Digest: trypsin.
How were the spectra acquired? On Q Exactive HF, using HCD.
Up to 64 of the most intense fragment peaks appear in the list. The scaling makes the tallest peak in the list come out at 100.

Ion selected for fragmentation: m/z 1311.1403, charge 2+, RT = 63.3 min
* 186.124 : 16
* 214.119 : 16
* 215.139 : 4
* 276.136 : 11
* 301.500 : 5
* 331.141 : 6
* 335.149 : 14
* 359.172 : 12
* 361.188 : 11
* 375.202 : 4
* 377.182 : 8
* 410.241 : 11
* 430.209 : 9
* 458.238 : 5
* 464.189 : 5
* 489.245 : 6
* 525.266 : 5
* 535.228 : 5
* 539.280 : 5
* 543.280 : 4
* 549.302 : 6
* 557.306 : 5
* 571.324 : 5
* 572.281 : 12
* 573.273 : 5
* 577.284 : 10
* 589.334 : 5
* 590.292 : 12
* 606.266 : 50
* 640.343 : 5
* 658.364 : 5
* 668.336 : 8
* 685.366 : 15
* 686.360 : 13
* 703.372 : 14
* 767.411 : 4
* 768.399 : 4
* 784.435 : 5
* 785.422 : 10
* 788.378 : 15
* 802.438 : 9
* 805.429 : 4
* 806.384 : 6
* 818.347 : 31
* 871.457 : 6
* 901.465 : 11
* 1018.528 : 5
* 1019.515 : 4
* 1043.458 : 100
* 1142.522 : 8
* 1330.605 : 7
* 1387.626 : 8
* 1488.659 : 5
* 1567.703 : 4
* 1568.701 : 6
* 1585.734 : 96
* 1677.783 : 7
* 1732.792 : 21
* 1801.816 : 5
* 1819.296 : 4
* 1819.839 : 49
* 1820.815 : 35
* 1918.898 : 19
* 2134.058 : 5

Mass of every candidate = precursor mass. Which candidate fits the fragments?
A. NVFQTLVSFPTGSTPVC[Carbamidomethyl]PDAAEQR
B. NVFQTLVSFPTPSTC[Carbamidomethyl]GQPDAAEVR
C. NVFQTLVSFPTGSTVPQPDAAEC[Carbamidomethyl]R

Answer: C
Matched b and y fragment ions: 14 for A, 12 for B and 20 for C.

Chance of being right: 99%
Peak identities: 335.149 is y2, 464.189 is y3, 535.228 is y4, 606.266 is y5, 818.347 is y7, 1043.458 is y9, 1142.522 is y10, 1330.605 is y12, 1387.626 is y13, 1488.659 is y14, 1585.734 is y15, 1732.792 is y16, 1819.839 is y17, 1918.898 is y18, 214.119 is b2, 361.188 is b3, 489.245 is b4, 590.292 is b5, 703.372 is b6, 802.438 is b7, 1567.703 is y15-H2O, 1568.701 is y15-NH3, 1801.816 is y17-H2O, 572.281 is b5-H2O, 573.273 is b5-NH3, 685.366 is b6-H2O, 686.360 is b6-NH3, 784.435 is b7-H2O, 785.422 is b7-NH3, 871.457 is b8-H2O, 1018.528 is b9-H2O, 1019.515 is b9-NH3, 186.124 is a2, 215.139 is int. TL, 276.136 is int. FQ, 359.172 is int. FQT-H2O, 375.202 is int. VFQ, 377.182 is int. FQT, 543.280 is int. PTGSTV